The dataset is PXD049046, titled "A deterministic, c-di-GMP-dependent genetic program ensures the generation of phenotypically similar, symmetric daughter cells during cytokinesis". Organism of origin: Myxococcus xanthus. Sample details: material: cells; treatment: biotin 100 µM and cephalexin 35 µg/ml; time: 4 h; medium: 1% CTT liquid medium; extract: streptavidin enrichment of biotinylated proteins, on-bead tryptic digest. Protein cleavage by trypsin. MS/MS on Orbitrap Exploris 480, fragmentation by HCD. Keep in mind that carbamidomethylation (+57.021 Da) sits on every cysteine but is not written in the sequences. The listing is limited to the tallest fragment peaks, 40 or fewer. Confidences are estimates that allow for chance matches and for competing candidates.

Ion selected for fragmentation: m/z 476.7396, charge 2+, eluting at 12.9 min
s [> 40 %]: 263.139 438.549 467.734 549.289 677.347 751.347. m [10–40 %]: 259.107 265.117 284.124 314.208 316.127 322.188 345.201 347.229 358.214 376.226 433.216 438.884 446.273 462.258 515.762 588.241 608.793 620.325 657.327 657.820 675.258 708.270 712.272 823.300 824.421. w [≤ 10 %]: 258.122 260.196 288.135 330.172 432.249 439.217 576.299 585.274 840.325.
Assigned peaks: 260.196: y(2); 347.229: y(3); 462.258: y(4); 549.289: y(5); 620.325: y(6); 677.347: y(7); 824.421: y(8); 330.172: y(7)-H2O++; 258.122: b(2)-H2O; 259.107: b(2)-NH3; 316.127: b(3)-NH3; 588.241: b(6)-H2O; 467.734: p-H2O++
Hits: {"QFGASDSLK": "99%"}
PTMs: none
Molecular formula: C41H65N11O15
Calculated monoisotopic mass: 951.4662 Da
Precursor error: -1.6 ppm
Share of listed intensity explained: 44%
Bond coverage: 7 of 8
Precursor neutral mass: 951.465 Da